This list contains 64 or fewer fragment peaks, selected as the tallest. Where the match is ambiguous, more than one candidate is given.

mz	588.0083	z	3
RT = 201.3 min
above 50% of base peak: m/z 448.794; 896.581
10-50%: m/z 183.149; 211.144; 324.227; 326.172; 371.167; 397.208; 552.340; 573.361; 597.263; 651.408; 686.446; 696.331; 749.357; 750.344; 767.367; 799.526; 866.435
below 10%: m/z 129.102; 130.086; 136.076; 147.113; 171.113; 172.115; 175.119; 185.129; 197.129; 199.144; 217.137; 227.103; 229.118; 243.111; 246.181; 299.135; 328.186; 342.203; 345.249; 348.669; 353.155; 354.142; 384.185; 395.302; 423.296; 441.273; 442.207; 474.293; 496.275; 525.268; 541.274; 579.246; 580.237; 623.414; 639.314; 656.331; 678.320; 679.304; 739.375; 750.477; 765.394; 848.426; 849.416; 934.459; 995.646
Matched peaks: 896.581 y8, 448.794 y8^2+, 767.367 b7, 686.446 y6, 183.149 int(PL-28), 696.331 b6, 211.144 int(PL), 799.526 y7, 651.408 int(PLLVEV), 597.263 b5, 573.361 y5, 552.340 int(PLLVE), 750.344 b7-17, 866.435 b8, 371.167 b3, 324.227 int(PLL), 749.357 b7-18, 397.208 int(PEVA), 326.172 int(PEV), 147.113 y1, 129.102 y1-18, 679.304 b6-17, 227.103 int(PE), 580.237 b5-17, 849.416 b8-17, 243.111 b2, 441.273 int(LVEV), 354.142 b3-17, 130.086 y1-17, 474.293 y4, 423.296 int(VPLL), 345.249 y3, 739.375 a7, 229.118 int(EV), 995.646 y9, 328.186 int(VEV), 199.144 int(VV), 342.203 int(LVE), 246.181 y2, 579.246 b5-18, 197.129 int(VP), 353.155 b3-18, 496.275 int(PEVAV), 678.320 b6-18, 848.426 b8-18, 171.113 int(VA)
Best candidate: QNQPEVAVPLLVEVVK [0.99]
PTMs: none; Chemical formula: C80H136N20O24; Calculated mass: 1761.0036 Da; Precursor error: -0.3 ppm; Matched intensity: 89%; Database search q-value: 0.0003; Precursor neutral mass: 1761.003 Da

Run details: Proteolysis was carried out with trypsin. Peptides were fragmented with HCD and the spectra were recorded on Q Exactive.